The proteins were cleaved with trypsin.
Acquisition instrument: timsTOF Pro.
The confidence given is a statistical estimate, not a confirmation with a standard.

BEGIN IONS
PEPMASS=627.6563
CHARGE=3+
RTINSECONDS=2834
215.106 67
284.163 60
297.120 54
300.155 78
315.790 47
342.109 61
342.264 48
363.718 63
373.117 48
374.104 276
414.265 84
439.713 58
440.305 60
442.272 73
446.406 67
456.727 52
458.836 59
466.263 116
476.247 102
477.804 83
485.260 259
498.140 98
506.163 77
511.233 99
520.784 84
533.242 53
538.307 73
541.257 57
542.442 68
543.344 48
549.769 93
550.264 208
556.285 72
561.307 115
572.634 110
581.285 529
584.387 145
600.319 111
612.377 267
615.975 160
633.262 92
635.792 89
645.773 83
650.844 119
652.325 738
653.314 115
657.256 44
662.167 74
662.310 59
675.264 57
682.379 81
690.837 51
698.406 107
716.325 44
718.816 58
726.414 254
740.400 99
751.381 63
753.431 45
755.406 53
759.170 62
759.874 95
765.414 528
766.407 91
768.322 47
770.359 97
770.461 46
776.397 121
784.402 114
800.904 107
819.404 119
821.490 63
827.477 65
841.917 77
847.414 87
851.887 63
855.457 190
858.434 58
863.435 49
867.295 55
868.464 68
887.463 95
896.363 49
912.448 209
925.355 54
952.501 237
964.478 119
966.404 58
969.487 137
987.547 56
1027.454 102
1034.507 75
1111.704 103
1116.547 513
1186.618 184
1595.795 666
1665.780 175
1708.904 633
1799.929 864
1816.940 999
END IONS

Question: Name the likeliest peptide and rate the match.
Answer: TAIRVANQDM[Oxidation]LADFTAK
Confidence: almost certain, 99%
Other candidates: -

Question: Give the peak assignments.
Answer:
  300.16 internal-LAD
  363.72 b(7)++
  442.27 b(4)
  456.73 y(8)++
  466.26 y(4)
  476.25 b(9)-H2O++
  485.26 b(9)++
  549.77 b(10)-H2O++
  550.26 b(10)-NH3++
  581.29 y(5)
  584.39 a(6)
  612.38 b(6)
  650.84 b(12)++
  652.33 y(6)
  662.31 y(12)-NH3++
  726.41 b(7)
  765.41 y(7)
  912.45 y(8)
  952.50 b(9)-NH3
  1116.55 b(10)
  1595.80 y(14)

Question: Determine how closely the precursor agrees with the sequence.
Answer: We calculate m/z 627.6560, so the error is +0.5 ppm.

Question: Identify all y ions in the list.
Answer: y4, y5, y6, y7, y8 and y14.

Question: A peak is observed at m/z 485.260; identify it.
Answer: The annotation at m/z 485.260 is b(9)++, which stands for the first 9 residues (TAIRVANQD), charge 2+.